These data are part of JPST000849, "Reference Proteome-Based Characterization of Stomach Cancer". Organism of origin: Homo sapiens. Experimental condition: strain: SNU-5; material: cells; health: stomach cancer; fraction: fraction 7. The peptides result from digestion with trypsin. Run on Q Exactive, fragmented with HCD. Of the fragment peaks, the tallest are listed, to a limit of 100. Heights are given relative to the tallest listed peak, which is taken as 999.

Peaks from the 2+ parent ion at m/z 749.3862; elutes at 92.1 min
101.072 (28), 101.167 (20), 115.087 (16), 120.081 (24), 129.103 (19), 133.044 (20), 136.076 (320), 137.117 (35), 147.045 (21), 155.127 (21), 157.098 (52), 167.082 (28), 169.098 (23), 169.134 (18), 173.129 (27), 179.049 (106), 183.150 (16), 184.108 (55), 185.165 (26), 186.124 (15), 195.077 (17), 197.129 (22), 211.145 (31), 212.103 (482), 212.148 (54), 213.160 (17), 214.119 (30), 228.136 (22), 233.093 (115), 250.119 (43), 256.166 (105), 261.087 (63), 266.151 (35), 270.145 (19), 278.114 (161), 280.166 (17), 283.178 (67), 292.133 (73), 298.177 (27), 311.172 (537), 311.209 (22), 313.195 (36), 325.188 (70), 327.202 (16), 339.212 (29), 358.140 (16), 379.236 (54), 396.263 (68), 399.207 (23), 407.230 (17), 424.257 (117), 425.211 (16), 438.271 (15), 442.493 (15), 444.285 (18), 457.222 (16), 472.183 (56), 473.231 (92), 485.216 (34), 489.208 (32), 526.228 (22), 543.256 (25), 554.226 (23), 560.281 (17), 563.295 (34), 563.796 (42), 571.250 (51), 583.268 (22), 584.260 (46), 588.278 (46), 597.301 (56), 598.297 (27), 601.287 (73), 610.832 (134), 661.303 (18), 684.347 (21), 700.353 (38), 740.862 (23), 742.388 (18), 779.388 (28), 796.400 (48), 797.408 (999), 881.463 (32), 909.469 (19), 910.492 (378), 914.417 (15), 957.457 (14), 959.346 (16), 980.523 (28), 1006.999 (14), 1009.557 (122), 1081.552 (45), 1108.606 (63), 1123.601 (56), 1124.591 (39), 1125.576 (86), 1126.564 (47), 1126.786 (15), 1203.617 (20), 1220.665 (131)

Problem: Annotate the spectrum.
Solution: imm Q at 101.072 | imm C(cam) at 133.044 | imm Y at 136.076 | y1-H2O at 137.117 | y1 at 155.127 | internal-PV-CO at 169.134 | internal-LP-CO at 183.150 | internal-NP-CO at 184.108 | internal-VL-CO at 185.165 | internal-NV-CO at 186.124 | internal-PV at 197.129 | internal-LP at 211.145 | internal-NP at 212.103 | y2 at 212.148 | internal-VL at 213.160 | internal-NV at 214.119 | internal-VQ at 228.136 | a2 at 250.119 | b2-NH3 at 261.087 | b2 at 278.114 | internal-PNV at 311.172 | y3 at 313.195 | internal-PVQ at 325.188 | internal-NVL at 327.202 | b3-NH3 at 358.140 | y7++ at 399.207 | internal-PNVL at 424.257 | internal-LPVQ at 438.271 | b4-NH3 at 472.183 | y4 at 473.231 | internal-PVQC(+57.02) at 485.216 | b4 at 489.208 | a5 at 560.281 | b5-NH3 at 571.250 | y5-NH3 at 584.260 | b5 at 588.278 | y5 at 601.287 | y11++ at 610.832 | y6 at 700.353 | y7 at 797.408 | y8 at 910.492 | y9 at 1009.557 | y10 at 1123.601 | y11 at 1220.665

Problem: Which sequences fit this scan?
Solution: YNPNVLPVQC(+57.02)TGK(+8.01)
Probability: 99%

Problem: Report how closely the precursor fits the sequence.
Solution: Expected m/z 749.3841; deviation +2.8 ppm.

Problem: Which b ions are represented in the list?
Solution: b2, b4 and b5.

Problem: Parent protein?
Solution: Sodium/potassium-transporting ATPase subunit beta-1 (ATP1B1, P05026), residues 204 to 216.